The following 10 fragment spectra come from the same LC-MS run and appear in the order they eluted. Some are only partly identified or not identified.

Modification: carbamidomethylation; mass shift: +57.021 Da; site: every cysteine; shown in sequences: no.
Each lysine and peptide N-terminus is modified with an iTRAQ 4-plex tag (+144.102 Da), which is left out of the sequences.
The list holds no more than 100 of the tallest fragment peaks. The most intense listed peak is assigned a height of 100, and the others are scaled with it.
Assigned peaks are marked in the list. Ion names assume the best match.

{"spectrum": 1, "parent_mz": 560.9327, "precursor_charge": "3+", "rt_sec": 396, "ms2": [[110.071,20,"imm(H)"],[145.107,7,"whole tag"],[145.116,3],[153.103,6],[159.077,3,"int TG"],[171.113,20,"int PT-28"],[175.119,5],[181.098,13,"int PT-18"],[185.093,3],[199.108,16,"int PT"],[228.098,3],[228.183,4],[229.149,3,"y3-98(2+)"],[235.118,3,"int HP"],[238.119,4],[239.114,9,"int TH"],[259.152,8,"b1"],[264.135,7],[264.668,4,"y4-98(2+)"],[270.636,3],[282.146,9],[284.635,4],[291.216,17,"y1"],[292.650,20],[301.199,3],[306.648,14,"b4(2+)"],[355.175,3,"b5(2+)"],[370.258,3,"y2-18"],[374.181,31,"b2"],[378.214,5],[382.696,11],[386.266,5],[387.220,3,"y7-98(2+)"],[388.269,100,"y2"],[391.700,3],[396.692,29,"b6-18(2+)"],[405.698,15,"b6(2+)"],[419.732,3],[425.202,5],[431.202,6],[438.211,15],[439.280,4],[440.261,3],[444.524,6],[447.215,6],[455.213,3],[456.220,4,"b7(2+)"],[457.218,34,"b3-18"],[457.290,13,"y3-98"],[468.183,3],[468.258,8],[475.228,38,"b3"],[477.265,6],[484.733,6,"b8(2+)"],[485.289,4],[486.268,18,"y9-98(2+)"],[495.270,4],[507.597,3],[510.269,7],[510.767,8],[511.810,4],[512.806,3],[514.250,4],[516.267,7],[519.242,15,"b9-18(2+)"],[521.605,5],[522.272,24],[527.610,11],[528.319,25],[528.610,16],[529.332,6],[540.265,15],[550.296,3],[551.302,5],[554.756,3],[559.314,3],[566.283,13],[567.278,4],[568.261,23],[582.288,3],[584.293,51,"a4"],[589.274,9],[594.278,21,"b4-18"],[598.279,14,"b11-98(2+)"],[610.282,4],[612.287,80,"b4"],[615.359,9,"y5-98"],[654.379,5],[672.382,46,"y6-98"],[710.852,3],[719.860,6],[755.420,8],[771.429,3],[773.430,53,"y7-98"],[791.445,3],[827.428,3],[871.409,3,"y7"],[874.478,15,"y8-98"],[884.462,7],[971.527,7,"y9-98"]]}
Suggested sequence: NDTHPTTGSAS[Phospho]PK
Certainty: 98%
Other possibilities: none close
Modifications: phosphorylation on S11
Mass error: +0.2 ppm
Order not shown by the fragments: S9-S11

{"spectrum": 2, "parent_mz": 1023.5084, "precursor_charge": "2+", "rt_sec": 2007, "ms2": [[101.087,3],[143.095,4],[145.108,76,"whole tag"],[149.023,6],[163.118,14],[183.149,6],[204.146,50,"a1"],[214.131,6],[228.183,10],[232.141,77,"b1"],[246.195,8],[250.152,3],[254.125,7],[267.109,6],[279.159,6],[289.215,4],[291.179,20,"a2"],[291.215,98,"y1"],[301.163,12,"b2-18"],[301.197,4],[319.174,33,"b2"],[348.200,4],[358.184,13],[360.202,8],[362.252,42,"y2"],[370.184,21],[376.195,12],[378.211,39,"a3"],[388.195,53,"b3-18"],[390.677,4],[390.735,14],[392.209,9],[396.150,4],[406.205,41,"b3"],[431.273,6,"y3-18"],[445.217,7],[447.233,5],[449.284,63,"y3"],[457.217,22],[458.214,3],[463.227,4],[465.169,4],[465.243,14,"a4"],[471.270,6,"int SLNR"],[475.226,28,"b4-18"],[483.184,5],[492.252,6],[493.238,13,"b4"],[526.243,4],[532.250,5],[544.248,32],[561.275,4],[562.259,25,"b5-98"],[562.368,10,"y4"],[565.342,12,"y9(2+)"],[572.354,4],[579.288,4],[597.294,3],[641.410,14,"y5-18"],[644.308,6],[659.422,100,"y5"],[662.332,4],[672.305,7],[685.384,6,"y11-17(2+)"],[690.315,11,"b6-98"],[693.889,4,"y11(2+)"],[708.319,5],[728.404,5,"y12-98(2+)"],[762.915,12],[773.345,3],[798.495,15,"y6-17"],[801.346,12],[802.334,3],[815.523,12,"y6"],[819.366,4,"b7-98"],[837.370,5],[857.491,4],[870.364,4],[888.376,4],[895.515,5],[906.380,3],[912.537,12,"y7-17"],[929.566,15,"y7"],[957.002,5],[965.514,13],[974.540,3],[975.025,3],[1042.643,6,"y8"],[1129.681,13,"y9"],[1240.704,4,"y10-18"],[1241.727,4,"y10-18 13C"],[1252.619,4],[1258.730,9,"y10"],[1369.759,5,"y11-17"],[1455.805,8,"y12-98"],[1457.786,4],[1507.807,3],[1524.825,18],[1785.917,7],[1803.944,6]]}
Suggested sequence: SSSSS[Phospho]QESLNRPLSAK
Certainty: 99%
Other possibilities: none close
Modifications: phosphorylation on S5
Mass error: -0.6 ppm
Order not shown by the fragments: none

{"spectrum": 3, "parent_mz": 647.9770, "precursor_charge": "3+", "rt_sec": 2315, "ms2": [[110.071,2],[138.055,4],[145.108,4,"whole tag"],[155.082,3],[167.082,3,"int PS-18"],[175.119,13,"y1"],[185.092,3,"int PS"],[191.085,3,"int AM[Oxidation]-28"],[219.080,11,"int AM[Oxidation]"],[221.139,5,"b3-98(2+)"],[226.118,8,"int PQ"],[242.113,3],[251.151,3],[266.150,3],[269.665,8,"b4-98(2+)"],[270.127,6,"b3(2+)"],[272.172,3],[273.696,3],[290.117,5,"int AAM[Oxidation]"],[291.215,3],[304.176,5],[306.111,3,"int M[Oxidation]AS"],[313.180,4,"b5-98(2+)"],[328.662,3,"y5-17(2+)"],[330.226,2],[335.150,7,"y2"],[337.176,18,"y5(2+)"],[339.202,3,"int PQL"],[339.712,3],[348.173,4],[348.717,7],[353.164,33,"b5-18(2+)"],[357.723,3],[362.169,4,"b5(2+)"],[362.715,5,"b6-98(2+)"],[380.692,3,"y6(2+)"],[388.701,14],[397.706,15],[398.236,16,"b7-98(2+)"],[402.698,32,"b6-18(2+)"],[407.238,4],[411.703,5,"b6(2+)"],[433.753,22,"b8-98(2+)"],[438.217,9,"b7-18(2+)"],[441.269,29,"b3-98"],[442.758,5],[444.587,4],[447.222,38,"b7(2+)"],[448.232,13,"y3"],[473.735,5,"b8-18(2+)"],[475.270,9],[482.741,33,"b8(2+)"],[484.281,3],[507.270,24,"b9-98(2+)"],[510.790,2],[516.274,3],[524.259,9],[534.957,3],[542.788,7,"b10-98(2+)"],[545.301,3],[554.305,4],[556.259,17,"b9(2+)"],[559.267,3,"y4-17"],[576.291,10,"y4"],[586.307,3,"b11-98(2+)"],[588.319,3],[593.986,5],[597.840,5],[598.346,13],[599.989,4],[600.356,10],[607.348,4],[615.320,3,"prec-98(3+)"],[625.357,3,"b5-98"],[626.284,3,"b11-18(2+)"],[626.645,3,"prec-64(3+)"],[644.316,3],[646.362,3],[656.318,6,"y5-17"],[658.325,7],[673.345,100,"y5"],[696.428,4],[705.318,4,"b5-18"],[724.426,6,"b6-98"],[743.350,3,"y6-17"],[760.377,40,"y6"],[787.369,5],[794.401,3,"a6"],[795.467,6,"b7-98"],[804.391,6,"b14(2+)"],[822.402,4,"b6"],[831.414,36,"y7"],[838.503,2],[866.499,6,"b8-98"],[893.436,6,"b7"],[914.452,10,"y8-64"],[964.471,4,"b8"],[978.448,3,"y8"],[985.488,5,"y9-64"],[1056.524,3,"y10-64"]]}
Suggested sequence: ARS[Phospho]PSVAAM[Oxidation]ASPQLCR
Certainty: 99%
Other possibilities: none close
Modifications: phosphorylation on S3 and oxidation on M9
Mass error: +0.4 ppm
Order not shown by the fragments: A1-S3, P4-S5

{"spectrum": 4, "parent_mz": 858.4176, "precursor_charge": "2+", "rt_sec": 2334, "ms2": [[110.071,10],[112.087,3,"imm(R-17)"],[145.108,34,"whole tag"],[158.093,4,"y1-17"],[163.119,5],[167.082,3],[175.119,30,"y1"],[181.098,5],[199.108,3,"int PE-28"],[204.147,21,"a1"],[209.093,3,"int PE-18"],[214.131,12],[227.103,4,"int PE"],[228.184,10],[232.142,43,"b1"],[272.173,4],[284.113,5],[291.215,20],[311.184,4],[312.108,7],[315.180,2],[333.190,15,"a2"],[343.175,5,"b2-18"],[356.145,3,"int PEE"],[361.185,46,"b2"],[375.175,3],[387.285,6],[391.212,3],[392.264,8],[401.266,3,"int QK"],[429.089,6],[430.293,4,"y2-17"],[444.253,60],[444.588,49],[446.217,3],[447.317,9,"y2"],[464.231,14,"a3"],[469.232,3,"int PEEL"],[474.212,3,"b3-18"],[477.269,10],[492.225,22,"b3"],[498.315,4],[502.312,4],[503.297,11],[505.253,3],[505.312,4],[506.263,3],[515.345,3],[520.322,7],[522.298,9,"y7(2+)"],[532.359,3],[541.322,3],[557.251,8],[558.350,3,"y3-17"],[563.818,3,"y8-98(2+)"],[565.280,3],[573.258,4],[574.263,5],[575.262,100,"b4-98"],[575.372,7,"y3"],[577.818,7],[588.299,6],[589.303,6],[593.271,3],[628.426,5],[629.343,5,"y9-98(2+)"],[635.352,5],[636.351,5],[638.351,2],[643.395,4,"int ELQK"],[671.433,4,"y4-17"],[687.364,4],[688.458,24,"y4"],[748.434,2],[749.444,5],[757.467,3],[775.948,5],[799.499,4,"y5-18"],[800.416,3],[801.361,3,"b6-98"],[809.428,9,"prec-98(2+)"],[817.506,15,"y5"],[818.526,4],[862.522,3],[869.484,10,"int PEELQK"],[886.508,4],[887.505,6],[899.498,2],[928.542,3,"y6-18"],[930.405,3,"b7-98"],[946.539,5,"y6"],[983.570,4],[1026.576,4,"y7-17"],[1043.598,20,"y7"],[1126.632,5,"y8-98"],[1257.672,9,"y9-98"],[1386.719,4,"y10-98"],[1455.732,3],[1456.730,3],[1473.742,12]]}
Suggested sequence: SEMT[Phospho]PEELQKR
Certainty: 99%
Other possibilities: none close
Modifications: phosphorylation on T4
Mass error: +0.1 ppm
Order not shown by the fragments: none

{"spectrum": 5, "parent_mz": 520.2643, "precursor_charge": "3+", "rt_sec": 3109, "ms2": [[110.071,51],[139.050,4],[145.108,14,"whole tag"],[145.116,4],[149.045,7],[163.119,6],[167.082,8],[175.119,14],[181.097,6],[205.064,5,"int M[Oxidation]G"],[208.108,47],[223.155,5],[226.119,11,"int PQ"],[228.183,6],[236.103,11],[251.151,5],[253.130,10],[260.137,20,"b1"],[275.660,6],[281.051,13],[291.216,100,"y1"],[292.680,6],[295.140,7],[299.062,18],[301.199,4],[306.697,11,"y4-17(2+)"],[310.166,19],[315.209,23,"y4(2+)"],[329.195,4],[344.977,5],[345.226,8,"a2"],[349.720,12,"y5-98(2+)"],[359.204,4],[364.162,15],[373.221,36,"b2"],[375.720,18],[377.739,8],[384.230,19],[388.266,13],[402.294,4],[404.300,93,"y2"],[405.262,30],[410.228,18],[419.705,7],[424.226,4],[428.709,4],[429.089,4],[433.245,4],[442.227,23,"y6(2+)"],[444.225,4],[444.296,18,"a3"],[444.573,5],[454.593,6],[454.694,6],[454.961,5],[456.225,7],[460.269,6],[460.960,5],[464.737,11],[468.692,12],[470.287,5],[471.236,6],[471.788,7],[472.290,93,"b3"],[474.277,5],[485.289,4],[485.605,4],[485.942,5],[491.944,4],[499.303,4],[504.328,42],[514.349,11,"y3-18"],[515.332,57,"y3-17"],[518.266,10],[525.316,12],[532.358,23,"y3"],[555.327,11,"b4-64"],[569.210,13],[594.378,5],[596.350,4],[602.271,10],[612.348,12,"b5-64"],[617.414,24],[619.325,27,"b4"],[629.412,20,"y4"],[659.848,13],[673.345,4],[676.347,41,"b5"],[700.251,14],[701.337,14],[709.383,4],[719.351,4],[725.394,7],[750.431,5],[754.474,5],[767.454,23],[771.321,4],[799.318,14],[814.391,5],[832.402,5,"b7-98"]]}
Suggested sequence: DLVM[Oxidation]GSS[Phospho]PQLK
Certainty: 95%
Other possibilities: none close
Modifications: oxidation on M4 and phosphorylation on S7
Mass error: -0.4 ppm
Order not shown by the fragments: S6-S7

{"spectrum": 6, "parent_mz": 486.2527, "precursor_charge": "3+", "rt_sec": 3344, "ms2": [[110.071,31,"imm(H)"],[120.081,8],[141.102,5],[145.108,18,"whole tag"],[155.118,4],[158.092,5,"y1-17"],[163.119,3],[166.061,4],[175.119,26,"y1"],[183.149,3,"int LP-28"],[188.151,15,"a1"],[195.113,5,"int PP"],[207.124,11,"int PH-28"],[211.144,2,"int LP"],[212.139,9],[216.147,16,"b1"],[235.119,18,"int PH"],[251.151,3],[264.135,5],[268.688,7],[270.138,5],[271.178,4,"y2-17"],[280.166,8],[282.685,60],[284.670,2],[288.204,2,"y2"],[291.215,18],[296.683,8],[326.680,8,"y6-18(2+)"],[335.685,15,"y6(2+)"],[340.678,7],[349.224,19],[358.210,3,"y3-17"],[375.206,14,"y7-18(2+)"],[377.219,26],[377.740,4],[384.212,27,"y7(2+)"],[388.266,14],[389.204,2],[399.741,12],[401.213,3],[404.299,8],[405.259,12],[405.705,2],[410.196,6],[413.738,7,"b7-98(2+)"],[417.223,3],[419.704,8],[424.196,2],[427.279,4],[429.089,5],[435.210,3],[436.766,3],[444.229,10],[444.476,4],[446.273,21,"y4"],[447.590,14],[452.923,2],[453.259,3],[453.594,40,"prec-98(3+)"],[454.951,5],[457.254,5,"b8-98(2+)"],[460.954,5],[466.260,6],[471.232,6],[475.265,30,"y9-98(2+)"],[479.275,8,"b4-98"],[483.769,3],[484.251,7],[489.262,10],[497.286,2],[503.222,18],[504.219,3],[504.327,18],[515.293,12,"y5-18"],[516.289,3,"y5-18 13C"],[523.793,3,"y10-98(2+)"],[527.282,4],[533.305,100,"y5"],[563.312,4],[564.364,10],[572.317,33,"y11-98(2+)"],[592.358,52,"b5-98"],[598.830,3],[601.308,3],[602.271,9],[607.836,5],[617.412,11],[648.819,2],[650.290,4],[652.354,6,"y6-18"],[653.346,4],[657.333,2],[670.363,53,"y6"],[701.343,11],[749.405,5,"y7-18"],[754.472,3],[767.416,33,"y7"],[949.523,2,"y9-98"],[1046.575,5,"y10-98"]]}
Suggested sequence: APPS[Phospho]LPHSASLR
Certainty: 99%
Other possibilities: none close
Modifications: phosphorylation on S4
Mass error: +0.4 ppm
Order not shown by the fragments: P2-L5, A9-S10

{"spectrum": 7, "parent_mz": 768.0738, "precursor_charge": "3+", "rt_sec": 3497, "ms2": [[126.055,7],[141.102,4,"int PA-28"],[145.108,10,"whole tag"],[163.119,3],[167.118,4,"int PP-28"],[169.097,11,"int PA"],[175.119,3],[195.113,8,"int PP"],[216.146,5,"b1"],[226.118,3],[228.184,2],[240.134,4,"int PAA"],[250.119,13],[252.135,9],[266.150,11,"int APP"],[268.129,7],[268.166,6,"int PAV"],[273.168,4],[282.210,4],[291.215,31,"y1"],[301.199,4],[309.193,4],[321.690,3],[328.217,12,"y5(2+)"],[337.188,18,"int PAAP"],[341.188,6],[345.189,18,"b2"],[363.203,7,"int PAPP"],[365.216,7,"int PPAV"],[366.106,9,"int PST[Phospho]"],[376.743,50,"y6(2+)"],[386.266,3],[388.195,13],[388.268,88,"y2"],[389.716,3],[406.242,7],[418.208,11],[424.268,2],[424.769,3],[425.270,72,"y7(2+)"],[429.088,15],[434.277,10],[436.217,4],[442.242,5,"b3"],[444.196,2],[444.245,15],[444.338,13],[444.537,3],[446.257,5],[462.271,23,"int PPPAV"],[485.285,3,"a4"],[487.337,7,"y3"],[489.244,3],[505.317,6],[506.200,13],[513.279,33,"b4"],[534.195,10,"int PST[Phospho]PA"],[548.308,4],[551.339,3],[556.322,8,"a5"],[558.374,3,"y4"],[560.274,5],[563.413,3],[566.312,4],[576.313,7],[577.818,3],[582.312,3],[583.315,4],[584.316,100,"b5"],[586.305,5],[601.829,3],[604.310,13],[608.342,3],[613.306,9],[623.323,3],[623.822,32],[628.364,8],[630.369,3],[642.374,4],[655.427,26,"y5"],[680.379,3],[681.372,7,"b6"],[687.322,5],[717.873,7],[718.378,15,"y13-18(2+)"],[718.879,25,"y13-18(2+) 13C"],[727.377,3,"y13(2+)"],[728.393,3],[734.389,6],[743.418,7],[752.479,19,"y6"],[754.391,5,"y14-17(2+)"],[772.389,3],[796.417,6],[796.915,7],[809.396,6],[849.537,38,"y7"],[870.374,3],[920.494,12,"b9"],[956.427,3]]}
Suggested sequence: AEPAAPPAAPST[Phospho]PAPPPAVPK
Certainty: 80%
Other possibilities: AEPAAPPAAPS[Phospho]TPAPPPAVPK (prob. 20%)

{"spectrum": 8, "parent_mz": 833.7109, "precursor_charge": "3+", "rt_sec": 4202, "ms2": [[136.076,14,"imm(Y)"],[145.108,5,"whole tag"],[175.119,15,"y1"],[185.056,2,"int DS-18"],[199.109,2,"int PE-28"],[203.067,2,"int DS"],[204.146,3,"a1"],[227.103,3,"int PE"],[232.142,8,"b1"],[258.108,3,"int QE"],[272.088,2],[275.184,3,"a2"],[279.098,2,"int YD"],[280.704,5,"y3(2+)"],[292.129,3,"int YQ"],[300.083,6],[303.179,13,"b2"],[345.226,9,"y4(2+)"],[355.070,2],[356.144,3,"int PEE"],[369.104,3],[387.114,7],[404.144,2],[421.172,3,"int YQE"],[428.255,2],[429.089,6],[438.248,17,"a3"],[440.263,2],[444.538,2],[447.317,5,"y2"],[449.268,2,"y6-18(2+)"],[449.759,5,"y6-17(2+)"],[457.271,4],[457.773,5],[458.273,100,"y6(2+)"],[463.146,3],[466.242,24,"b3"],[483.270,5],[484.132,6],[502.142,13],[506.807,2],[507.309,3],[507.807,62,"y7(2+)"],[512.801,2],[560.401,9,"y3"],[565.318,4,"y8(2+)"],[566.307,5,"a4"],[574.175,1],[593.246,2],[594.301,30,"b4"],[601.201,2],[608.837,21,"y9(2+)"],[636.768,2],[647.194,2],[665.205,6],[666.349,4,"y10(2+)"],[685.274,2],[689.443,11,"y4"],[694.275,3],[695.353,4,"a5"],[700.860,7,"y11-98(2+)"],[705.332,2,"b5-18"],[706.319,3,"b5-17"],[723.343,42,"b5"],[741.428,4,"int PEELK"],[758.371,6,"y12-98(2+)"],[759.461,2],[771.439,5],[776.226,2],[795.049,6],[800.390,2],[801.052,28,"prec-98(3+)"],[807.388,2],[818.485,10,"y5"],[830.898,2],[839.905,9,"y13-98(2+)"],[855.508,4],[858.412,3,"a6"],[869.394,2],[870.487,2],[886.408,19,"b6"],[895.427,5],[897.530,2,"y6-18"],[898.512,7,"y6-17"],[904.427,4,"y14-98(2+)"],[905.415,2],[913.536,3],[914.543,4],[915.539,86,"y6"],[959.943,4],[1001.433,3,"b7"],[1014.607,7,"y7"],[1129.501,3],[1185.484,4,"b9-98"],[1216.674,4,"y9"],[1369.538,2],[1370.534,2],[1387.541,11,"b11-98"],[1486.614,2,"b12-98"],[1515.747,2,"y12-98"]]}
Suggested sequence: SAYQEYDS[Phospho]DSDVPEELKR
Certainty: 99%
Other possibilities: none close
Modifications: phosphorylation on S8
Mass error: +0.6 ppm
Order not shown by the fragments: none

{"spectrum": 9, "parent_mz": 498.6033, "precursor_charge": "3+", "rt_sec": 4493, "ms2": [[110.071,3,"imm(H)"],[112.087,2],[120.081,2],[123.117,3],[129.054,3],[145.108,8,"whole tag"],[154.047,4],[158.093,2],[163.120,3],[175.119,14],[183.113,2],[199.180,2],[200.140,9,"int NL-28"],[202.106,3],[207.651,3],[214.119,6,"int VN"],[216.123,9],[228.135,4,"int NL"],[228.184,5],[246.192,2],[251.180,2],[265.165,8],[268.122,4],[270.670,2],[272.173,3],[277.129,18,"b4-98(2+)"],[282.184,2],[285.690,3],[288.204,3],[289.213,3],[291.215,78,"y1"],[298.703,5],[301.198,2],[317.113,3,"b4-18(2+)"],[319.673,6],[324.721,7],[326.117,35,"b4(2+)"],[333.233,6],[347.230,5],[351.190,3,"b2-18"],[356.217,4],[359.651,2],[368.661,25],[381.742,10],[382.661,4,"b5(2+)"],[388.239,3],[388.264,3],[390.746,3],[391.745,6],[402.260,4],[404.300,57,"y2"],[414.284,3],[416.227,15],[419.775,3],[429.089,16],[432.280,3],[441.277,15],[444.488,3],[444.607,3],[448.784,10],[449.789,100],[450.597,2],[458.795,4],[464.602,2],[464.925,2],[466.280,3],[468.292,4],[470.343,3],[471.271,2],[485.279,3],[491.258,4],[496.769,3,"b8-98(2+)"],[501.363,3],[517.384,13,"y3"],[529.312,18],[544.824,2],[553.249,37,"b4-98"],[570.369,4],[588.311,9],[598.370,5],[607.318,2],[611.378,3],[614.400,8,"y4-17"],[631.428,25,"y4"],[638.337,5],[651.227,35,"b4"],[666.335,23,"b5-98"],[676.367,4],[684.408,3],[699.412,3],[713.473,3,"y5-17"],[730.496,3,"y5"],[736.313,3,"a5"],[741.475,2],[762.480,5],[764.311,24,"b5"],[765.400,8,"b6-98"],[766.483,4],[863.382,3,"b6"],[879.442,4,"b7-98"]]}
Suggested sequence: SHS[Phospho]DIVNLIK
Certainty: 60%
Other possibilities: S[Phospho]HSDIVNLIK (prob. 40%)

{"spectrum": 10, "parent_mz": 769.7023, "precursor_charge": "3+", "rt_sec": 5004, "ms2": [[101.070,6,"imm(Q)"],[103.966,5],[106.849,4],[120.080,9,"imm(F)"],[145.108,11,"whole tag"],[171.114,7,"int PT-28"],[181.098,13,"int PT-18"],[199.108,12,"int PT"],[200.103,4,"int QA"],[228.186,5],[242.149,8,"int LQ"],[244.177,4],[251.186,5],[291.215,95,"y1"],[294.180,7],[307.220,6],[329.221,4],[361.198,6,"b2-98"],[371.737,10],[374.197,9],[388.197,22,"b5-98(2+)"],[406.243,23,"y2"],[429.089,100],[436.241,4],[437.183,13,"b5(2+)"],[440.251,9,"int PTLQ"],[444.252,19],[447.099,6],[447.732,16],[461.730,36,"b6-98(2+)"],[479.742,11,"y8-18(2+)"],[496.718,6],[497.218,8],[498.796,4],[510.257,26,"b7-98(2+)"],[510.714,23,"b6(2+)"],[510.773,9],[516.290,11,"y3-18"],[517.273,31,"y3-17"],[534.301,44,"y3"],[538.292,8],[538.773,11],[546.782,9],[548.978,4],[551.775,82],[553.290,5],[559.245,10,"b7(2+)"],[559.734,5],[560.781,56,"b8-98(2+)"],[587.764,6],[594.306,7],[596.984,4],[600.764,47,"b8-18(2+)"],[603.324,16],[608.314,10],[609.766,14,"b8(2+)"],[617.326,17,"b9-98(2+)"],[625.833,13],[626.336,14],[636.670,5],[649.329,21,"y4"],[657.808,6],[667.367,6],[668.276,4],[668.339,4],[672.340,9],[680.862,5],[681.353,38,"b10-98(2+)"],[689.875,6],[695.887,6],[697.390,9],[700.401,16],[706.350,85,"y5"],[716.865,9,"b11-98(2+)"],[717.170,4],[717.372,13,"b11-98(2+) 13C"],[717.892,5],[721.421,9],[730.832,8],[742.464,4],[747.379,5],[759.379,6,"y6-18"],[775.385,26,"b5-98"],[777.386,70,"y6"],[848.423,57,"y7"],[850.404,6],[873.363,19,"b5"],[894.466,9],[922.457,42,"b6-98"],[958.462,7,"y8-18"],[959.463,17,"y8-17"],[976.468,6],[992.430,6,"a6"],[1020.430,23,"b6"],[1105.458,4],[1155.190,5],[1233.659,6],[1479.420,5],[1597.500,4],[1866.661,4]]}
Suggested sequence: FS[Phospho]REEFPTLQAAGDQDK
Certainty: 99%
Other possibilities: none close
Modifications: phosphorylation on S2
Mass error: +1.2 ppm
Order not shown by the fragments: F1-E5, L9-Q10

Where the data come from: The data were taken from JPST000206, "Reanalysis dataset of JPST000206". The material is from Homo sapiens. Recorded for this sample: strain: HCT116; material: cells; extract: IMAC phosphopeptide enrichment; itraq mix: metastatic clone (116, 117) and non-metastatic parent clone (114, 115). Digestion: trypsin. Measured on LTQ Orbitrap Velos.